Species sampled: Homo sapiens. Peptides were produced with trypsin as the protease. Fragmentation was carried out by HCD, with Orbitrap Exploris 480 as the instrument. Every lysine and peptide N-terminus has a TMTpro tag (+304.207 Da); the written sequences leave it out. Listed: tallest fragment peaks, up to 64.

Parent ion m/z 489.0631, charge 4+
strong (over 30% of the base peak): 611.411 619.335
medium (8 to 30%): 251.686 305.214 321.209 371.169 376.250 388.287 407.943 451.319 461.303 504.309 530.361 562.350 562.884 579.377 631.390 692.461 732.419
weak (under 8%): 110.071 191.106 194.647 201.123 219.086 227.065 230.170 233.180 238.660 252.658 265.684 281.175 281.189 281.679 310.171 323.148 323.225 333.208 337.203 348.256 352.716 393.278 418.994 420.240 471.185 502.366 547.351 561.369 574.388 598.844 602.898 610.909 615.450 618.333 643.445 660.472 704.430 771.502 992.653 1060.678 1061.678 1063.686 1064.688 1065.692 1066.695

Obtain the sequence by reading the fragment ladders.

The 4+ precursor at m/z 489.0631 corresponds to a neutral mass of 1952.223 Da.

y fragments, read from the C-terminus, starting with one water and one proton (19.018):
y1 451.319: +432.301 = K(+304.21)
y2 579.377: +128.058 = Q
y3 692.461: +113.084 = L/I
Gap between the last y ion and the whole peptide (MH+): 1260.77 = a stretch that the mass alone does not identify

Take a proton (1.007) as the start and read the b series from the N-terminus:
b1 376.250: +375.243 = A with the terminal +304.21
b2 504.309: +128.059 = Q
b3 619.335: +115.026 = D
b4 732.419: +113.084 = L/I

From b 732.419, y 692.461 and the neutral mass: 529.36 = possibly K(+304.21) + P (order not shown)

Result: AQDL[529.36 Da]LQK, incomplete where a mass is shown. L = Leu or Ile.

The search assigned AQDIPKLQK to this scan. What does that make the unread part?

529.36: PK[+304.2071], 529.355 by calculation
Calculated mass 1952.224 Da; observed 1952.223 Da.

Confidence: 0.99
Peak annotations:
451.32 → y1
579.38 → y2
692.46 → y3
562.88 → y4++
611.41 → y5++
407.94 → y5+++
376.25 → b1
504.31 → b2
619.34 → b3
732.42 → b4
631.39 → b6++
561.37 → y2-H2O
562.35 → y2-NH3
281.68 → y2-NH3++
602.90 → y5-NH3++
348.26 → a1
502.37 → int PK-CO
530.36 → int PK
643.45 → int IPK
771.50 → int PKLQ
305.21 → whole tag